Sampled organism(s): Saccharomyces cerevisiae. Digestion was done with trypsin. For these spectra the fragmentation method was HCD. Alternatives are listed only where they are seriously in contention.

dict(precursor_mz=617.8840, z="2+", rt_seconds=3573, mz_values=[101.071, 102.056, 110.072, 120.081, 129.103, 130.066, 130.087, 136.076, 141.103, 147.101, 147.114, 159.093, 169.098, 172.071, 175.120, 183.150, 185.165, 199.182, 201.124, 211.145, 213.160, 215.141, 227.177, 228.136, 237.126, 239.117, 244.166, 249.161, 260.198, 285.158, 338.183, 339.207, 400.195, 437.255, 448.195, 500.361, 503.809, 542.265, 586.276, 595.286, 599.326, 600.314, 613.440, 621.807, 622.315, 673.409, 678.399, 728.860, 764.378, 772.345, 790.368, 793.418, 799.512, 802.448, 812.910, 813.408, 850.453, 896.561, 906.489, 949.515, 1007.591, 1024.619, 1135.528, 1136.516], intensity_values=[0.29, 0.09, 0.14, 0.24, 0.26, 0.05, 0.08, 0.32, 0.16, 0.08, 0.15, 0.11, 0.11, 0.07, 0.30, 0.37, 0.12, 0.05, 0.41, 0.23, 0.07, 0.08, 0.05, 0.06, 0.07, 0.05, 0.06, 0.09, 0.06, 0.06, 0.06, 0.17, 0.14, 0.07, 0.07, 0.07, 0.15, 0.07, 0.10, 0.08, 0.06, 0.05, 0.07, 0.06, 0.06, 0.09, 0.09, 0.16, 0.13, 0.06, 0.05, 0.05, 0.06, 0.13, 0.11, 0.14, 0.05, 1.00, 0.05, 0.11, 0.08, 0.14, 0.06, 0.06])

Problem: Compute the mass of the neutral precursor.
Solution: That works out to 1233.753 Da: (m/z − 1.00728) × 2.

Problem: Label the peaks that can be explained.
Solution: 175.12: y1 +R | 500.36: y4 +ILV | 613.44: y5 +L | 799.51: y7 +GE | 896.56: y8 +P | 1024.62: y9 +Q | 211.15: b2 +PL | 339.21: b3 +Q | 622.32: b6 +PGE | 1007.59: y9-NH3 | 503.81: y9-H2O^2 | 183.15: a2 | 101.07: imm. Q | 102.06: imm. E

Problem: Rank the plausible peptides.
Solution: PLQPGELILVR (confident, 99%)